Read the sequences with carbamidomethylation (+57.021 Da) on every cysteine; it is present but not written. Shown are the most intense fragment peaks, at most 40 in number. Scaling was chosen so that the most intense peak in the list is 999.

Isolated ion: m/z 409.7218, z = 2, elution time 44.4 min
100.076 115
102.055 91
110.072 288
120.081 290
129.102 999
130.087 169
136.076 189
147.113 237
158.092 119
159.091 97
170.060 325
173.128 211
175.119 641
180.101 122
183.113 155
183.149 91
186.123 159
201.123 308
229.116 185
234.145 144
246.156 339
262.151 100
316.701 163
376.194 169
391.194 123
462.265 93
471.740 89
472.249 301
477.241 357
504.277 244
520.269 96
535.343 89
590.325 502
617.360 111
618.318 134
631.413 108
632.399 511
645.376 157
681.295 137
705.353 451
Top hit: NSLLESR
Estimated probability: 0.90
Other contenders: none close
Chemical formula: C33H59N11O13 | Precursor error: -0.4 ppm | Intensity explained: 16% | Bonds covered: 5 of 6 | Neutral mass: 817.429 Da
Identified fragments:
175.119: y1
262.151: y2
391.194: y3
504.277: y4
617.360: y5
158.092: y1-NH3
102.055: imm. E
Probably mixed in: LDLTSNR [z=2] - b2 229.116, y3 376.194, y4 477.241, y5 590.325, y6 705.353

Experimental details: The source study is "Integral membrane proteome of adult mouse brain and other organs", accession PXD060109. Sample: Mus musculus. Conditions of this sample: genotype: wild type; material: forebrain; extract: integral membrane fraction (carbonate-extracted); time: adult. The digestion used trypsin.